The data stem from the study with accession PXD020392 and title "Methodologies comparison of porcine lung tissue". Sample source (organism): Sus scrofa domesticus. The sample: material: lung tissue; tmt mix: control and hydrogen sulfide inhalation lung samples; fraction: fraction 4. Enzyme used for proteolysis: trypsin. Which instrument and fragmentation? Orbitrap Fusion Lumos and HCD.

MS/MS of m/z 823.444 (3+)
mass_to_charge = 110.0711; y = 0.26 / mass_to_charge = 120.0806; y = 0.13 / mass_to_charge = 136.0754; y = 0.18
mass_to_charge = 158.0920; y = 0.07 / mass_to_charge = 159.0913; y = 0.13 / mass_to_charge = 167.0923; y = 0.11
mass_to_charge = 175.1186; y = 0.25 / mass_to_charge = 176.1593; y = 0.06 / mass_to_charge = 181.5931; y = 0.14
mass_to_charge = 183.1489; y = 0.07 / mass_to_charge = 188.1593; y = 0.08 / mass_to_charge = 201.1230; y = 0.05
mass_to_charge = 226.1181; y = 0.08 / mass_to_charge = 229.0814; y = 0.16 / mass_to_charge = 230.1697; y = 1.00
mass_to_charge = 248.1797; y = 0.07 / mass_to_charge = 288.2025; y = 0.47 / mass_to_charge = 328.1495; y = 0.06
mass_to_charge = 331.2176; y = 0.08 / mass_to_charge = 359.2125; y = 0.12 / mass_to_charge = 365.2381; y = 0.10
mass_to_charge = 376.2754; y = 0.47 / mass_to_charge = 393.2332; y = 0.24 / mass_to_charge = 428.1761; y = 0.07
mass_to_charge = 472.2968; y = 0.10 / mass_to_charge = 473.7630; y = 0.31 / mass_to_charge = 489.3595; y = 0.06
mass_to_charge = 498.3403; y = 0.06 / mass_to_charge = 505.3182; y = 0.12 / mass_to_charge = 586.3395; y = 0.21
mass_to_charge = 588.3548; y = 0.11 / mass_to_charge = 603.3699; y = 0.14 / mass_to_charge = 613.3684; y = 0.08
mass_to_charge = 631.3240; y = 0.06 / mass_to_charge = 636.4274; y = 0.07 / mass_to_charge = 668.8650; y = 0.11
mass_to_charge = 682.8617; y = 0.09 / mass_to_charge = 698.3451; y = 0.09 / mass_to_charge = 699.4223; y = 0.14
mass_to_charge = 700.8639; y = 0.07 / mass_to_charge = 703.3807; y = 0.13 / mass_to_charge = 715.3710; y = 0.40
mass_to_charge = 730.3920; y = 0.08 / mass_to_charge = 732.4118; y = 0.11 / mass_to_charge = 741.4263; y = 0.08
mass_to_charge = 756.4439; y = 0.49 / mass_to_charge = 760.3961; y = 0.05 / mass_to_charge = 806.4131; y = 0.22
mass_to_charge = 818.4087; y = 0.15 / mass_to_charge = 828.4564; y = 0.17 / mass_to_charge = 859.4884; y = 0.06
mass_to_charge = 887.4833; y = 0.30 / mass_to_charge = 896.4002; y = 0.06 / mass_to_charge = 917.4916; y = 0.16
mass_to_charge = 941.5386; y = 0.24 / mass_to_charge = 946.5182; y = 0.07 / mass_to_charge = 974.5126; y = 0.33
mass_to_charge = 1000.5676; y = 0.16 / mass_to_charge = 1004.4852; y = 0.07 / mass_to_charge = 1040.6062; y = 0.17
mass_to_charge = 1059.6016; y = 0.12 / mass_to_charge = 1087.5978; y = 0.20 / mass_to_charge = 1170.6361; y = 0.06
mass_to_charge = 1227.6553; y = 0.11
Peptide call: [TMT6plex]-ELGGLGMLSM[Oxidation]GHVLIPQSDLR
Chance of being right: 99%
Calculated mass: 2467.3130 Da
Intensity explained: 52%
Bonds covered: 14 of 20
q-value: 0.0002
Residues whose order the peaks leave open: M10-H12, P16-D19
Peak assignments:
110.0711	immonium H
158.0920	y1-NH3+
175.1186	y1+
230.1697	intact tag
288.2025	y2+
331.2176	a1+
359.2125	b1+
428.1761	internal PQSD
472.2968	b2+
586.3395	b4+
698.3451	y6-NH3+
699.4223	b5+
715.3710	y6+
756.4439	b6+
828.4564	y7+
859.4884	a7+
887.4833	b7+
941.5386	y8+
1000.5676	b8+
1040.6062	y9+
1059.6016	a9+
1087.5978	b9+
1170.6361	b10-CH4SO+
1227.6553	b11-CH4SO+